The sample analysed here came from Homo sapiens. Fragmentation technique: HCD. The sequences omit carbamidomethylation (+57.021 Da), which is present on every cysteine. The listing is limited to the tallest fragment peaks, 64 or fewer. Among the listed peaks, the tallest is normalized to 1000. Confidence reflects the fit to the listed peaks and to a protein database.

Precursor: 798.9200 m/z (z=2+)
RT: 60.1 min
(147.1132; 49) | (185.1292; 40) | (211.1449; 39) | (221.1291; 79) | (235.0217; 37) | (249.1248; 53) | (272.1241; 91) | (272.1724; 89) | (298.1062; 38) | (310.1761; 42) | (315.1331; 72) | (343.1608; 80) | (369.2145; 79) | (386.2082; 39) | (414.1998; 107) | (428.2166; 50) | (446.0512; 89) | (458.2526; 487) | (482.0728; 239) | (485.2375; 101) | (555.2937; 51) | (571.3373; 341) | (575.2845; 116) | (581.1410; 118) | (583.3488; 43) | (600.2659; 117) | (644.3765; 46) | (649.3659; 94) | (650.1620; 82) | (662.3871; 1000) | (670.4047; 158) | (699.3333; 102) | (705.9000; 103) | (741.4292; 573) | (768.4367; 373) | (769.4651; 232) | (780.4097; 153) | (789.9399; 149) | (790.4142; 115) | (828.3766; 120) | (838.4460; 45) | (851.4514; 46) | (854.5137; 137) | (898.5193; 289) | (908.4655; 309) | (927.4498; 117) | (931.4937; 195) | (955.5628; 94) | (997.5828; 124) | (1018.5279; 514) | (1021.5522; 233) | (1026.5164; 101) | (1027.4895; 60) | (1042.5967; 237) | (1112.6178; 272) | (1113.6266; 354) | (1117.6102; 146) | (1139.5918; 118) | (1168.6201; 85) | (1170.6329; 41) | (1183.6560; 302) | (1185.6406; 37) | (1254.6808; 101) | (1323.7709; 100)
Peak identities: 272.1241 b3; 315.1331 int. GDAA; 343.1608 b4; 414.1998 b5; 458.2526 y3; 485.2375 b6; 571.3373 y4; 600.2659 b7; 670.4047 y5; 699.3333 b8; 769.4651 y6; 790.4142 p-NH3++; 828.3766 b9; 898.5193 y7; 927.4498 b10; 997.5828 y8; 1026.5164 b11; 1112.6178 y9; 1113.6266 y9 M+1; 1139.5918 b12; 1183.6560 y10; 1254.6808 y11
Best candidate: VGDAAADVEVVLPWR
Chance of being right: 90%
Molecular formula: C72H113N19O22 | Calculated monoisotopic mass: 1595.8308 Da | Mass error: -3.3 ppm | Backbone bonds with an ion: 10 of 14 | Taxon: Homo sapiens